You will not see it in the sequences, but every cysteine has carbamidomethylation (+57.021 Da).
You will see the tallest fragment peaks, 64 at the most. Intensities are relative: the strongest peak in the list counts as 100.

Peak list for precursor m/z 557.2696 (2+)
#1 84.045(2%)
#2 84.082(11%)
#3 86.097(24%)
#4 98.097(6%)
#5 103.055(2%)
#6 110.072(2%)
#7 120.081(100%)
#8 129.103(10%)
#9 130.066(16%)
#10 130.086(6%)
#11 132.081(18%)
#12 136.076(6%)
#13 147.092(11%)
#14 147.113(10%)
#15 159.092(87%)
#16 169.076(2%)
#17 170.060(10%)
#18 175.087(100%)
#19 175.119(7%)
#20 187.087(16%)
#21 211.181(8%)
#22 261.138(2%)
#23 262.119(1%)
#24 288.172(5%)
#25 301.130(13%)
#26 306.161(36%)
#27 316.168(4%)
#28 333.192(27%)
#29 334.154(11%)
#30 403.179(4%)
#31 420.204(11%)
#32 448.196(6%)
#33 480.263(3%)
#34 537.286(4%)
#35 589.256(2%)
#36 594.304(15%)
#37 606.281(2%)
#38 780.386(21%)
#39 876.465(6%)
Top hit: FWWGGFWK (firm)
Modified residues: none | Theoretical neutral mass: 1112.5232 Da | Share of listed intensity explained: 58% | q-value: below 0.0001 | Observed mass: 1112.525 Da
Peak assignments: 147.113 y1 +K | 333.192 y2 +W | 480.263 y3 +F | 537.286 y4 +G | 594.304 y5 +G | 780.386 y6 +W | 334.154 b2 +FW | 129.103 y1-H2O | 130.086 y1-NH3 | 316.168 y2-NH3 | 306.161 a2 | 262.119 int. GGF | 301.130 int. WGG | 448.196 int. WGGF | 84.082 immonium K-NH3 | 120.081 immonium F | 159.092 immonium W

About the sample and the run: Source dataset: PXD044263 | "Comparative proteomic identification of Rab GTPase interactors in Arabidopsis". Taxon: Arabidopsis thaliana. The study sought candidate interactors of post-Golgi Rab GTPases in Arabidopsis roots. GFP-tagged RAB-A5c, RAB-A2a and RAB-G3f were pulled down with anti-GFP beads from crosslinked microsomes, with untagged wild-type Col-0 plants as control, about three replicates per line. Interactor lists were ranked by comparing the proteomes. Conditions of this sample: strain: Col-0; material: roots; treatment: naphthyl acetic acid; dose: 5 µM; time: 3 days after treatment (17 days growth); medium: 0.3x Murashige and Skoog, 1% sucrose, liquid; extract: anti-GFP co-immunoprecipitation of crosslinked microsomes. Proteolysis: trypsin. Acquisition was done on Q Exactive.